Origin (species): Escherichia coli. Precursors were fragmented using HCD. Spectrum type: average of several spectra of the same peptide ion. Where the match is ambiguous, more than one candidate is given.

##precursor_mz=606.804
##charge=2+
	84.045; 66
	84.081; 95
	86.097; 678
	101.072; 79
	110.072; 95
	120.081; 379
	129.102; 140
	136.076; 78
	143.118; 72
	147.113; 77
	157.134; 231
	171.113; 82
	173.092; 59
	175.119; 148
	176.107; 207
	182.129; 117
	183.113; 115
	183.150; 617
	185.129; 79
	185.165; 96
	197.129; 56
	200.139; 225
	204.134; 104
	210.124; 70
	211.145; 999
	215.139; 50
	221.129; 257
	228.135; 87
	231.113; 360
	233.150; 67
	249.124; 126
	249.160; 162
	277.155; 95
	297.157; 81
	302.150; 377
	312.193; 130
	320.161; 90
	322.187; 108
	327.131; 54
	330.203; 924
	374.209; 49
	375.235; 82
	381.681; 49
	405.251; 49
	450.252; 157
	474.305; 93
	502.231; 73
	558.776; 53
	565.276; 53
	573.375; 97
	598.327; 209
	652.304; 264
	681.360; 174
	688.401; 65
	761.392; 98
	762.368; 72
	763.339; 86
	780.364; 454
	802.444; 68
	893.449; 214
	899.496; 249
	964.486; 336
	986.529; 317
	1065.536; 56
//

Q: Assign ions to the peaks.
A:
m/z 175.119: y1+ +R
m/z 322.187: y2+ +F
m/z 565.276: y4+ +NE
m/z 652.304: y5+ +S
m/z 780.364: y6+ +Q
m/z 893.449: y7+ +I
m/z 964.486: y8+ +A
m/z 1065.536: y9+ +T
m/z 249.124: b2+ +FT
m/z 320.161: b3+ +A
m/z 763.339: y6-NH3+
m/z 381.681: y6-H2O++
m/z 231.113: b2-H2O+
m/z 302.150: b3-H2O+
m/z 221.129: a2+
m/z 84.045: immonium E-H2O
m/z 86.097: immonium L/I
m/z 101.072: immonium Q
m/z 120.081: immonium F

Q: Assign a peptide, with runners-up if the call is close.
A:
  FTAIQSNEFR - 99%